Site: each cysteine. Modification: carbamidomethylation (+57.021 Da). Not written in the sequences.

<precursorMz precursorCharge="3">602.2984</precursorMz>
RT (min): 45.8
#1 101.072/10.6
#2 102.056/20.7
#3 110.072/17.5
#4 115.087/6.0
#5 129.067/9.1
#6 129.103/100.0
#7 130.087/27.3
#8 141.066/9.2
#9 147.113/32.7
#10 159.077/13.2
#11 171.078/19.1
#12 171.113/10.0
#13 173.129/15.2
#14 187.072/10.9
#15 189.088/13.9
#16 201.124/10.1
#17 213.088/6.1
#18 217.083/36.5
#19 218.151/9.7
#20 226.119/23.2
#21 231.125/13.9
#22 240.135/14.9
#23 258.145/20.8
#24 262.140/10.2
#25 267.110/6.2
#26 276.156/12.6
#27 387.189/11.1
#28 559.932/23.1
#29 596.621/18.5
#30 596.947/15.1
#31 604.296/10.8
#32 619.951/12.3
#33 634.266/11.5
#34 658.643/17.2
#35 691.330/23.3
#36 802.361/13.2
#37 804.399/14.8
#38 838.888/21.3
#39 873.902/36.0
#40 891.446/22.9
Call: KHEDFEKSLSAQEEK, confident, 99%
Molecular formula: C77H121N21O29 | Error: +5.2 ppm | Backbone bonds with an ion: 6 of 14 | Neutral mass: 1803.873 Da
Peak assignments:
147.113: y1+
276.156: y2+
604.296: y5+
691.330: y6+
891.446: y8+
838.888: y14++
129.103: y1-H2O+
130.087: y1-NH3+
258.145: y2-H2O+
387.189: y3-H2O+
596.621: precursor-NH3+++
101.072: immonium Q
102.056: immonium E
110.072: immonium H

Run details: The sample was obtained from Homo sapiens. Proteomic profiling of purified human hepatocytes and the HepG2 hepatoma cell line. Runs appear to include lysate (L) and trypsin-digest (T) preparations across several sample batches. Experimental condition: method: Q Exactive, LC-MS/MS. The digesting enzyme was trypsin. Fragmentation | HCD.